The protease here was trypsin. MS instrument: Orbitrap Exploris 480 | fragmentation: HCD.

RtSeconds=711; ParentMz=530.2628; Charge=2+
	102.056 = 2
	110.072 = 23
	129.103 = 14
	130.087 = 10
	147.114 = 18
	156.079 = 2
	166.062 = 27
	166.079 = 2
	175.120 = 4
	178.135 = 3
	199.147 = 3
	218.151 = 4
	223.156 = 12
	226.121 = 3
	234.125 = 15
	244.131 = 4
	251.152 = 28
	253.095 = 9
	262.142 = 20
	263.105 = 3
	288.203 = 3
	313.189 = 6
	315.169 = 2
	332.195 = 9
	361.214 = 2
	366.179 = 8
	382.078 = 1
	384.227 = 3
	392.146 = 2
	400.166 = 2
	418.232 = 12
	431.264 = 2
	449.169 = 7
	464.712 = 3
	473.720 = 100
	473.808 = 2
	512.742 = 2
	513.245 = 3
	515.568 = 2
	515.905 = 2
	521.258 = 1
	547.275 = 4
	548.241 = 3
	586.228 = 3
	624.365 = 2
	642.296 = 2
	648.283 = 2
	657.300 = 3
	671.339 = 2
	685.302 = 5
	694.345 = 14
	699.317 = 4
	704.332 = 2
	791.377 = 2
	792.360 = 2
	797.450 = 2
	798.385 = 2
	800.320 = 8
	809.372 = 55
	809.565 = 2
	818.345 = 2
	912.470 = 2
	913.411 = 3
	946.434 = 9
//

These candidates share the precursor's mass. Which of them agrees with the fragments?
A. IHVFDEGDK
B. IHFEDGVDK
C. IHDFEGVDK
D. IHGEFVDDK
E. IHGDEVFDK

The peptide is IHDFEGVDK (C). In terms of matched b and y ions, the counts are 8 for A, 12 for B, 16 for C, 8 for D and 8 for E.

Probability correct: 99%
Peak identities:
y1	147.114
y2	262.142
y3	361.214
y4	418.232
y5	547.275
y6	694.345
y7	809.372
y8	946.434
y8++	473.720
b2	251.152
b3	366.179
b4	513.245
b5	642.296
b6	699.317
b7	798.385
b8	913.411
y1-H2O	129.103
y1-NH3	130.087
y2-H2O	244.131
y8-H2O++	464.712
a2	223.156
prec-H2O++	521.258
internal-HD	253.095
internal-DF	263.105
internal-DFE	392.146
internal-HDF	400.166
internal-DFEG	449.169
Imm-E	102.056
Imm-H	110.072